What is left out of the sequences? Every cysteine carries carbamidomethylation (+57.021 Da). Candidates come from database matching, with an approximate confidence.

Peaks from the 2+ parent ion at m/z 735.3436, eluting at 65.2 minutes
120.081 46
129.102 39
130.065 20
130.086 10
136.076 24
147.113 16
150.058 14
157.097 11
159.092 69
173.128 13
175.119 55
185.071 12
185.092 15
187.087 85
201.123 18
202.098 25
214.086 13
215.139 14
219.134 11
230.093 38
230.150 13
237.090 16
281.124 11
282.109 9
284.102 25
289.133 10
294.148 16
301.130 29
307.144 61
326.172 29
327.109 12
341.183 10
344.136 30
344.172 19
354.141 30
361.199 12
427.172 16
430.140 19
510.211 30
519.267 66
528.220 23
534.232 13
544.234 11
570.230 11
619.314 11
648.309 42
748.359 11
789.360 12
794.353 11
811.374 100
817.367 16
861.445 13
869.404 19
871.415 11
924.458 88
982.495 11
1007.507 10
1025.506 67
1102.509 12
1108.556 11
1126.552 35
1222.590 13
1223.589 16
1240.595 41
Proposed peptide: [Carbamyl]-WNTTLYEGTWR
Match confidence: 0.99
Other possibilities: none in contention
Mods: carbamylation on the N-terminus
Monoisotopic mass: 1468.6735 Da
Cleavages seen: 9 of 10
Protein: Calpain-1 catalytic subunit (CAPN1, P07384)
Position in protein: 366-376
Taxon: Homo sapiens
Neutral mass: 1468.673 Da
Stretches of unproven order: G8-T9
Ions assigned:
Y immonium 136.076
W immonium 159.092
y1 175.119
a1 202.098
int TL 215.139
b1 230.093
b2-NH3 327.109
b2 344.136
y2-NH3 344.172
y2 361.199
b3-H2O 427.172
y4 519.267
b4-H2O 528.220
y5 648.309
y6-NH3 794.353
y6 811.374
y7 924.458
y8 1025.506
y9 1126.552
y10-H2O 1222.590
y10-H2O iso1 1223.589
y10 1240.595

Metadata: The sample comes from Homo sapiens. Sample conditions: clinical group: histologically normal; time: adult; material: monocytes; extract: basic reversed-phase peptide fractionation; method: basic reversed-phase fractionation, LTQ Orbitrap Elite; fraction: 24. The digestion used trypsin. Precursor fragmentation: HCD.